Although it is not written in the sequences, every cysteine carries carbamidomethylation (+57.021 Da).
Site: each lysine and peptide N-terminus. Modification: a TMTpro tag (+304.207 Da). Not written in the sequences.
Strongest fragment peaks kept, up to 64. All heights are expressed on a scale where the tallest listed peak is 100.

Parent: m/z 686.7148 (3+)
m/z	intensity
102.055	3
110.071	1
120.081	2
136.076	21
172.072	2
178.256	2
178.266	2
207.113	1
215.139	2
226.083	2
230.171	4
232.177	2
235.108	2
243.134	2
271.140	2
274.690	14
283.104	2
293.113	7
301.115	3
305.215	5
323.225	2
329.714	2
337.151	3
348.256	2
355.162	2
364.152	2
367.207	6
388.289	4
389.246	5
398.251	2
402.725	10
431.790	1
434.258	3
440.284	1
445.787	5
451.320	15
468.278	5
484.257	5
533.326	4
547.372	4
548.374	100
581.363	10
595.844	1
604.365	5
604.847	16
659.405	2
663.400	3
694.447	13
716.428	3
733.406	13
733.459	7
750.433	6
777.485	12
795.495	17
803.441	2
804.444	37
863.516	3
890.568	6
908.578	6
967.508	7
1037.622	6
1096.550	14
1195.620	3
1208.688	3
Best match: EVAEAYEVLSDPK (high, 99%)
PTMs: only the fixed ones
Elemental formula: C80[13C]14H150N16[15N]4O30
Calculated monoisotopic mass: 2057.1178 Da
Error: +2.3 ppm
Explained intensity: 60%
Measured neutral mass: 2057.123 Da
Residues whose order the peaks leave open: none
Annotation: [(451.320, "y1"), (548.374, "y2"), (274.690, "y2++"), (663.400, "y3"), (750.433, "y4"), (863.516, "y5"), (434.258, "b1"), (533.326, "b2"), (604.365, "b3"), (733.406, "b4"), (804.444, "b5"), (967.508, "b6"), (1096.550, "b7"), (1195.620, "b8"), (367.207, "y4-NH3++"), (207.113, "int(AY-CO)"), (235.108, "int(AY)"), (293.113, "int(YE)"), (364.152, "int(EAY)"), (102.055, "E immonium"), (136.076, "Y immonium"), (305.215, "whole tag")]

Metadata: Derived from Mus musculus. Recorded for this sample: material: heart. The sample was digested using trypsin. Note that the data were acquired on Orbitrap Fusion Lumos with HCD fragmentation.